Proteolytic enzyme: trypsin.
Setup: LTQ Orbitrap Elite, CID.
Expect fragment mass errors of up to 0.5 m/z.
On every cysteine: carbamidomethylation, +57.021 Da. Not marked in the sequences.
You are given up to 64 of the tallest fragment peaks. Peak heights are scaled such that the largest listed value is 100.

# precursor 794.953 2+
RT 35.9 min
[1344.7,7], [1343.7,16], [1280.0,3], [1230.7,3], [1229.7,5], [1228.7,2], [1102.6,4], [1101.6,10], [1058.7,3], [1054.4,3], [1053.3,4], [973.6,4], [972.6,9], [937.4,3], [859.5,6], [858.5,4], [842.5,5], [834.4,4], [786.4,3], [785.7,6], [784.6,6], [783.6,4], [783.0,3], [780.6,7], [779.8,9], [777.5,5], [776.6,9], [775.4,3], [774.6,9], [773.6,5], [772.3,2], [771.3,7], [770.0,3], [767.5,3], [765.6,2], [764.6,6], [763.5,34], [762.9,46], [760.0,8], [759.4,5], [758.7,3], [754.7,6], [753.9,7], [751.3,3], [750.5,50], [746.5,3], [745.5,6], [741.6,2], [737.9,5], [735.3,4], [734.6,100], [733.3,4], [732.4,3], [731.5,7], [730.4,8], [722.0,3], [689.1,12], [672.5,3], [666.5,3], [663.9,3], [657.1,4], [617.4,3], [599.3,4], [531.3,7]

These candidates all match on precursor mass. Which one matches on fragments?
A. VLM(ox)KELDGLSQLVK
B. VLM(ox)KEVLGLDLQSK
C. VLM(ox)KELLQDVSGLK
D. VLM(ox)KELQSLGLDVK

Answer: D
Count of matched b and y ions: 13 for A, 8 for B, 10 for C and 16 for D.

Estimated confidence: 0.99
Fragment ions: 531.3 y5, 859.5 y8, 972.6 y9, 1101.6 y10, 1229.7 y11, 689.1 y12++, 617.4 b5, 730.4 b6, 858.5 b7, 1058.7 b9, 1228.7 b11, 1343.7 b12, 842.5 y8-NH3, 599.3 b5-H2O, 973.6 y9 iso1, 1102.6 y10 iso1, 1230.7 y11 iso1, 1344.7 b12 iso1